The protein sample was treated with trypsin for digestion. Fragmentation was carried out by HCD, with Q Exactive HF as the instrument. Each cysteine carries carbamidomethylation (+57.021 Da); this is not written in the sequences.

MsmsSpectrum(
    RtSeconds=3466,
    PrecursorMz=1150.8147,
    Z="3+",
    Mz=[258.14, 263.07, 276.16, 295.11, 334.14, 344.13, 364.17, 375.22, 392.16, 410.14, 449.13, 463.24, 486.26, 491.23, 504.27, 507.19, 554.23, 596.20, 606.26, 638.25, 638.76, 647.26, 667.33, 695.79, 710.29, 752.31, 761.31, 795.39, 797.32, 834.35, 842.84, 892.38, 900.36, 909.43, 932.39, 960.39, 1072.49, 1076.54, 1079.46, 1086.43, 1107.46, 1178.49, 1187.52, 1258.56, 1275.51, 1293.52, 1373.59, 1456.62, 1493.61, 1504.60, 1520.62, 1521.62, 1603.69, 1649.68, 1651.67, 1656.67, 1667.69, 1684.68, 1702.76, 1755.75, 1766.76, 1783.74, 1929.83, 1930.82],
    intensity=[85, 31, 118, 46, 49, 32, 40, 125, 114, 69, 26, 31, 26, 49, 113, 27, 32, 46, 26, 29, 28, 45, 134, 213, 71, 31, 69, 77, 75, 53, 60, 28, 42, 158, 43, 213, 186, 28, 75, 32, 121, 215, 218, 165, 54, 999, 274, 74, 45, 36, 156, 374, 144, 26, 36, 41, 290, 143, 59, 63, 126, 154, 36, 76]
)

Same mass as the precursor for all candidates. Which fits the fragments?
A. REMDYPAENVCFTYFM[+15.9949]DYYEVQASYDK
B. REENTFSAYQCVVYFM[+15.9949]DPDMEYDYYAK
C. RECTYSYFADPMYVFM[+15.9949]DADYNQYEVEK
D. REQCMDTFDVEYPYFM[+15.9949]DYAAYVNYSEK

C, sequence RECTYSYFADPMYVFM[+15.9949]DADYNQYEVEK. b and y ions matched to peaks: 0 for A, 0 for B, 32 for C and 2 for D.

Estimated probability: 0.99
Fragment ions: 258.14 y2-18, 263.07 internal-M[+15.9949]D, 276.16 y2, 295.11 internal-MY, 334.14 internal-FAD, 344.13 internal-DPM, 375.22 y3, 392.16 internal-PMY, 410.14 internal-FM[+15.9949]D, 449.13 internal-M[+15.9949]DAD, 486.26 y4-18, 491.23 internal-PMYV, 504.27 y4, 507.19 internal-DPMY, 554.23 b8^2+, 647.26 b10^2+, 667.33 y5, 695.79 b11^2+, 710.29 b5, 752.31 b12-18^2+, 761.31 b12^2+, 795.39 y6, 797.32 b6, 834.35 y13^2+, 842.84 b13^2+, 892.38 b14^2+, 909.43 y7, 932.39 a7, 960.39 b7, 1072.49 y8, 1079.46 y17^2+, 1107.46 b8, 1178.49 b9, 1187.52 y9, 1258.56 y10, 1275.51 b10-18, 1293.52 b10, 1373.59 y11, 1456.62 y12-64, 1493.61 a12, 1504.60 b12-17, 1520.62 y12, 1521.62 b12, 1603.69 y13-64, 1649.68 y13-18, 1656.67 a13, 1667.69 y13, 1684.68 b13, 1702.76 y14-64, 1755.75 a14, 1766.76 y14, 1783.74 b14, 1929.83 y15, 1930.82 b15